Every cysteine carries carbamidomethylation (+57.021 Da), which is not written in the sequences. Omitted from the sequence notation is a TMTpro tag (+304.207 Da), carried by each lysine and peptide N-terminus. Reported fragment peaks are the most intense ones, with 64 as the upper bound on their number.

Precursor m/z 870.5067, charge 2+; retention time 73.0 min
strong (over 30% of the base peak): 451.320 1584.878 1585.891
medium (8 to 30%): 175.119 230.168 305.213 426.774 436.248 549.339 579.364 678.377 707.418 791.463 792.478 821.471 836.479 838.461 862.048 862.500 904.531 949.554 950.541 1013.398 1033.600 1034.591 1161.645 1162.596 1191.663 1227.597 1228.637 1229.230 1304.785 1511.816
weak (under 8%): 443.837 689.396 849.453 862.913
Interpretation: MLEILEQQK, probability 99%
Modifications: only the fixed ones; Formula: C65[13C]14H136N14[15N]4O22S; Monoisotopic mass: 1739.0148 Da; Precursor error: -9.2 ppm; Matched intensity: 28%; Taxon: Homo sapiens
Annotation:
y1	451.320
b1	436.248
b4	791.463
b3	678.377
intact tag	305.213
y4	836.479
y5	949.554
b6	1033.600
b7	1161.645
b2	549.339
y8	1304.785

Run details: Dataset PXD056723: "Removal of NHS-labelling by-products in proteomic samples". The study's record names Homo sapiens and Bos taurus. Recorded for this sample: strain: Expi293; material: cell line tryptic peptides; treatment: Tris quench. Peptides were generated by digestion with trypsin. The instrument was Orbitrap Ascend, and the fragmentation method was HCD.